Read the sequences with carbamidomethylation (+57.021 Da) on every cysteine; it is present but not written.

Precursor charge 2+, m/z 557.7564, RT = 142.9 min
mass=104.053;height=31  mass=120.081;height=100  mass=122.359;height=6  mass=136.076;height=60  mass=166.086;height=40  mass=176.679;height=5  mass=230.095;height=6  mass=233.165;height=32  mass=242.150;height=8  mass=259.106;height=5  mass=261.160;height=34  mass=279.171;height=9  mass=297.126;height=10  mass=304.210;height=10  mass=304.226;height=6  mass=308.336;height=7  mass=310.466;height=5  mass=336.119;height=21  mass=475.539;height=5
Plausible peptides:
#1 DGYISNGELF: 0.65
Fragment ions: [(120.081, "Imm-F"), (136.076, "Imm-Y"), (166.086, "y1"), (259.106, "int(SNG)"), (261.160, "y2-18"), (279.171, "y2"), (336.119, "b3")]

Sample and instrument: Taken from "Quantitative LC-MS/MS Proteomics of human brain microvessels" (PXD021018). The biological source of the sample is Homo sapiens. The sample: material: brain microvessels; extract: tryptic peptides (FASP). Proteolysis was carried out with trypsin. MS/MS on Q Exactive HF, fragmentation by HCD.